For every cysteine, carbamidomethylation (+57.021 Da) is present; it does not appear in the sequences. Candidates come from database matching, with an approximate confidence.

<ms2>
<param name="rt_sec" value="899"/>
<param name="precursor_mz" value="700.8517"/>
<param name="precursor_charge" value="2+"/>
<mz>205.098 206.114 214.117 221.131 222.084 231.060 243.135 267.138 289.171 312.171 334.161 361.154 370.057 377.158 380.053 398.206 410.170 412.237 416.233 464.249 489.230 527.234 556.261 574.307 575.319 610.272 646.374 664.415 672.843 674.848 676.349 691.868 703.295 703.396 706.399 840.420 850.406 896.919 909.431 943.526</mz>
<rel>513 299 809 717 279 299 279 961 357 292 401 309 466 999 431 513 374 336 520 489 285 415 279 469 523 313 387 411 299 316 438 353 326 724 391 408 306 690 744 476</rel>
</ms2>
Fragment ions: 416.233 y4, 909.431 y9, 205.098 b2 +GF, 361.154 b4-H2O
Leading candidate: GFSSLSFTSAPGSR
Conf.: 0.60
Measured neutral mass: 1399.689 Da

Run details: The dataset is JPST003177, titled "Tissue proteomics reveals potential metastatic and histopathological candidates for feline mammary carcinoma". The sample: organism: Felis catus; health: feline mammary carcinoma. Digestion protease: trypsin.